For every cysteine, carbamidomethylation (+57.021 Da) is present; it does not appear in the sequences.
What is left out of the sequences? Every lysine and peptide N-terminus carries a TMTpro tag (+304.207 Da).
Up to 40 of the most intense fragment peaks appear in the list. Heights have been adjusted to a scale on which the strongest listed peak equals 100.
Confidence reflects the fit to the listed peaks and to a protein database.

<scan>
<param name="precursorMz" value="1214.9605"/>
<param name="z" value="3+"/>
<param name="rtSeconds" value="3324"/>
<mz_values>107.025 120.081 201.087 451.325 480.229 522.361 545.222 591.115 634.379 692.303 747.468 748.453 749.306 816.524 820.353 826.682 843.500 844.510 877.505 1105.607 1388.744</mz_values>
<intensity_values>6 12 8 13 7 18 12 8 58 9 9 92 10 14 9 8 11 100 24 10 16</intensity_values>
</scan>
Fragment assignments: 120.08: immonium F, 201.09: int(EA), 451.33: y(1), 522.36: y(2), 545.22: int(PSSGTD), 634.38: b(3), 748.45: y(4), 816.52: a(5), 844.51: b(5), 877.51: y(5), 1105.61: y(7), 1388.74: b(11)
Candidate: SLEPLPSSGTDFGALGEEAEFVEVEPEAK
Confidence in the match: 90%
Molecular formula: C150[13C]14H254N32[15N]4O56; Mass error: +3.1 ppm; Matched intensity: 83%; Protein: Sorting and assembly machinery component 50 homolog (Samm50, Q8BGH2); Observed mass: 3641.860 Da; Stretches of unproven order: S1-E3, P4-L5, P6-D11, F12-V22, E23-V24, P26-E27

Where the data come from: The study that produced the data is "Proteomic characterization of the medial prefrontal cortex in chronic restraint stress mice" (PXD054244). Sample origin: Mus musculus. Chronic restraint stress was used to model depression in mice, and proteins of the medial prefrontal cortex were compared between stressed and control mice by TMT-labelled quantitative proteomics. Differential proteins were analysed for functional enrichment, pointing to synaptic function, autophagy and Wnt2b/beta-catenin signalling. Sample details: material: medial prefrontal cortex. Protease: trypsin. MS instrument: Orbitrap Fusion Lumos.